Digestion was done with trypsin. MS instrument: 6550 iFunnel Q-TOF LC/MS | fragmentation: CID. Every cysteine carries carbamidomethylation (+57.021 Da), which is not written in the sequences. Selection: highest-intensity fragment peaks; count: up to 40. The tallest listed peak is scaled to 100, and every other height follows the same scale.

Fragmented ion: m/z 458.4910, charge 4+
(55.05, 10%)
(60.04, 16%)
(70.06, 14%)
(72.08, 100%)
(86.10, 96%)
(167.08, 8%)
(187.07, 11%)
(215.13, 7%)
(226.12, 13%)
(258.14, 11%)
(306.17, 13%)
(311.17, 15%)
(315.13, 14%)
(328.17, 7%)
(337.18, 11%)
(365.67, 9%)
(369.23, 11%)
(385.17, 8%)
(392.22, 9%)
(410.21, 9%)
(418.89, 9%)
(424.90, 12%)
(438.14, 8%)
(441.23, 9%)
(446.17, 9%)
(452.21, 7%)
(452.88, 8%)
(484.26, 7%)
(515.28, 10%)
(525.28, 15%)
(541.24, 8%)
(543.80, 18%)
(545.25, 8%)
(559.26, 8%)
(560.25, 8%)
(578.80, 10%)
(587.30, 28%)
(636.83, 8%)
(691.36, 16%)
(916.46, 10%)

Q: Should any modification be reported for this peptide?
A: Modifications to report: none.

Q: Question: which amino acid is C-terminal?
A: Arginine [R].

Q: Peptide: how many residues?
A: 17 residues long.

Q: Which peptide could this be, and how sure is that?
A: AGEIGMVSGIPQEHLHR (99%)

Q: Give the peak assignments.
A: 60.04: imm. S, 70.06: imm. P, 72.08: imm. V, 86.10: imm. L/I, 187.07: int GE, 226.12: int PQ, 258.14: int SGI, 306.17: y7 3+, 337.18: y5-H2O 2+, 410.21: y6 2+, 424.90: y11 3+, 515.28: y8 2+, 525.28: y14 3+, 541.24: b6-H2O, 543.80: y9 2+, 559.26: b6, 578.80: y10-NH3 2+, 587.30: y10 2+, 636.83: y11 2+, 691.36: y5, 916.46: y7

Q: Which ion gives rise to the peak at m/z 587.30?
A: Assignment for m/z 587.30: y10 2+, i.e. the last 10 residues (SGIPQEHLHR), charge 2+.

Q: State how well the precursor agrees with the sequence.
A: Compared with the calculated m/z (458.4874), the error amounts to +7.8 ppm.